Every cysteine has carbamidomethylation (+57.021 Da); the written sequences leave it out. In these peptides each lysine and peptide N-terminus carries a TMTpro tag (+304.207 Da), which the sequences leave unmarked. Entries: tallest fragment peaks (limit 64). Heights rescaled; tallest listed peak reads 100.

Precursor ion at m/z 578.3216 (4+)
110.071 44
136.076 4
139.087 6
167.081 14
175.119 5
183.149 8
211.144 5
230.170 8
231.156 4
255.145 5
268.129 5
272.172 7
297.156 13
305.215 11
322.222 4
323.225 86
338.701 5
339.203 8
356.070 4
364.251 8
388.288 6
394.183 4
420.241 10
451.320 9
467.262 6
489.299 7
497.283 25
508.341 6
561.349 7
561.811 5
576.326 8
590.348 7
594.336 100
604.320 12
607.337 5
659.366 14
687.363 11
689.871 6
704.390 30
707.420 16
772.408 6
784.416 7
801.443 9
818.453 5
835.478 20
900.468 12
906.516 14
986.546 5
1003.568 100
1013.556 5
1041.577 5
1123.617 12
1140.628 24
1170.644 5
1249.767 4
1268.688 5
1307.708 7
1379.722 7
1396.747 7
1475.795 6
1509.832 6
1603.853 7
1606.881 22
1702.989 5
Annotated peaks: [(175.12, "y1 +R"), (272.17, "y2 +P"), (497.28, "y4 +PQ"), (594.34, "y5 +P"), (707.42, "y6 +L"), (835.48, "y7 +Q"), (906.52, "y8 +A"), (1003.57, "y9 +P"), (1140.63, "y10 +H"), (1268.69, "y11 +Q"), (1396.75, "y12 +Q"), (1509.83, "y13 +L"), (1606.88, "y14 +P"), (489.30, "b2 +PS"), (590.35, "b3 +T"), (704.39, "b4 +N"), (801.44, "b5 +P"), (1170.64, "b8 +LQQ"), (1307.71, "b9 +H"), (1475.80, "b11 +PA"), (1603.85, "b12 +Q"), (255.15, "y2-NH3"), (818.45, "y7-NH3"), (986.55, "y9-NH3"), (1379.72, "y12-NH3"), (687.36, "b4-NH3"), (784.42, "b5-NH3"), (183.15, "int PL-CO"), (211.14, "int PL"), (297.16, "int PAQ"), (339.20, "int PLQ"), (394.18, "int QQH"), (467.26, "int PLQQ"), (604.32, "int PLQQH"), (110.07, "immonium H"), (305.22, "whole tag")]
Likeliest peptide: PSTNPLQQHPAQLPPQPR
How sure: very high, 99%
Theoretical neutral mass: 2309.2565 Da
Bond coverage: 15 of 17
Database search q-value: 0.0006
Protein: 3-phosphoinositide-dependent protein kinase 1 (Pdpk1, O55173)
Position in protein: 61-78
Neutral mass: 2309.257 Da
Residues whose order the peaks leave open: P1-S2, P15-Q16

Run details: Organism(s): Rattus norvegicus. Sample details: material: hippocampus; time: young adult (8 weeks old at start); tmt mix: ethanol gavage and water gavage rats; fraction: 7. Protein cleavage by trypsin. Run on Q Exactive HF.